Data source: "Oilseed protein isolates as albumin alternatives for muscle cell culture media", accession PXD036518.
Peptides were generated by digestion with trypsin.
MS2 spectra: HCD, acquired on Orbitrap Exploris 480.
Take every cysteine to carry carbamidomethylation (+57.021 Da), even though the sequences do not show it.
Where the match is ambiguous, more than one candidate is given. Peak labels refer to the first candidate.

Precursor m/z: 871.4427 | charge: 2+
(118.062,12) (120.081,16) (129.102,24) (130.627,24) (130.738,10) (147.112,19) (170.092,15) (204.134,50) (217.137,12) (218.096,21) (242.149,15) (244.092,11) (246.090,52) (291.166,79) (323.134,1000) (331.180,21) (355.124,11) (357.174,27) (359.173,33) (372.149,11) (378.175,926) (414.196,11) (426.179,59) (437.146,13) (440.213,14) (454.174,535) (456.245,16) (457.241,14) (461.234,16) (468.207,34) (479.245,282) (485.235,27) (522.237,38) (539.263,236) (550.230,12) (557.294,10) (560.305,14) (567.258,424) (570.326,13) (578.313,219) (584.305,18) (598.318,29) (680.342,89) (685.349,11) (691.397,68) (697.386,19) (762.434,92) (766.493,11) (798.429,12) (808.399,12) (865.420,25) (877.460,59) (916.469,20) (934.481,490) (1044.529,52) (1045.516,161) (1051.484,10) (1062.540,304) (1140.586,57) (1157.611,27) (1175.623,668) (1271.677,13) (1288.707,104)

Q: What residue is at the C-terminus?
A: Lysine [K].

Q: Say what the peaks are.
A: y1-H2O = 129.102, y1 = 147.112, y2 = 204.134, NM-CO internal = 218.096, LQ internal = 242.149, GDA internal = 244.092, NM internal = 246.090, y3 = 291.166, b3 = 323.134, GDAI internal = 357.174, NMI internal = 359.173, QGDA internal = 372.149, LQGD internal = 414.196, a4 = 426.179, b4-NH3 = 437.146, b4 = 454.174, y5-H2O = 461.234, y5 = 479.245, a5 = 539.263, b5-NH3 = 550.230, y6-H2O = 560.305, b5 = 567.258, y6 = 578.313, b6 = 680.342, y7 = 691.397, y8 = 762.434, b7 = 808.399, b8 = 865.420, y9 = 877.460, y10-H2O = 916.469, y10 = 934.481, y11-H2O = 1044.529, y11-NH3 = 1045.516, b10 = 1051.484, y11 = 1062.540, y12-H2O = 1157.611, y12 = 1175.623, y13-NH3 = 1271.677, y13 = 1288.707

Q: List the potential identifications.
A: {"(-17.03)-QPNMILQGDAIVTSSGK": "almost certain"}

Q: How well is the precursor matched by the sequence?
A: The theoretical m/z is 871.4431, which gives an error of -0.5 ppm.

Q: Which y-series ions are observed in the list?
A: y1, y2, y3, y5, y6, y7, y8, y9, y10, y11, y12 and y13.